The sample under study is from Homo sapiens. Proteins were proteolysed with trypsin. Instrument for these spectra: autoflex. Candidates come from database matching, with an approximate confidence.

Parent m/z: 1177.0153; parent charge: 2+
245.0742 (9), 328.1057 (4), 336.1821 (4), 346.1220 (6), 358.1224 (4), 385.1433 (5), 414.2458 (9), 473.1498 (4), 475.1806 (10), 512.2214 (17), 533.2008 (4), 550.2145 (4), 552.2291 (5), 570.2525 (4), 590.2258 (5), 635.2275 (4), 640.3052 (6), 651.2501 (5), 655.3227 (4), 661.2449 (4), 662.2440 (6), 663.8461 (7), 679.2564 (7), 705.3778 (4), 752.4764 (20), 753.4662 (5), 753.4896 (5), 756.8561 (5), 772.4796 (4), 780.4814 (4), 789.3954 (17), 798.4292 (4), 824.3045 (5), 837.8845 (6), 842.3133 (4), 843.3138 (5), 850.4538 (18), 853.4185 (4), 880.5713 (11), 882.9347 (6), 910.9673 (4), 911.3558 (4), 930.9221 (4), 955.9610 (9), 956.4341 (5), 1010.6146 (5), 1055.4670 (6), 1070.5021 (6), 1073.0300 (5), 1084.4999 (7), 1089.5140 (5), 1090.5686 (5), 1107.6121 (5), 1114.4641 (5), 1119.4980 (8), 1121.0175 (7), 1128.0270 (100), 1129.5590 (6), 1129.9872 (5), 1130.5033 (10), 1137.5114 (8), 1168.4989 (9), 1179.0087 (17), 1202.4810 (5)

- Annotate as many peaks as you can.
  y4 (512.2214), y5 +K (640.3052), y7 +PL (850.4538), y9 +EK (1107.6121), y11(2+) +SD (655.3227), y14(2+) +YSD (837.8845), y16(2+) +GE (930.9221), y19(2+) +ETF (1119.4980), b2 +DE (245.0742), b3 +T (346.1220), b5 +FG (550.2145), b6 +E (679.2564), b7 +Y (842.3133), y4-H3PO4 (414.2458), y7-H3PO4 (752.4764), y8-H3PO4 (880.5713), y9-NH3 (1090.5686), y12-H3PO4(2+) (663.8461), y15-H3PO4(2+) (853.4185), y19-H3PO4(2+) (1070.5021), b4-H2O (475.1806), b6-H2O (661.2449), b7-H2O (824.3045), b8-H2O (911.3558), precursor-H3PO4(2+) (1128.0270), precursor-NH3(2+) (1168.4989)

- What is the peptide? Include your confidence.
  DETFGEYSDSDEKPLKGS(ph)LR, 99%

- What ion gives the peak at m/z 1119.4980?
  At m/z 1119.4980: y19(2+), corresponding to the last 19 residues (ETFGEYSDSDEKPLKGSLR), charge 2+.

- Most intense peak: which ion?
  The annotation at m/z 1128.0270 is precursor-H3PO4(2+), which stands for the whole peptide after loss of phosphoric acid.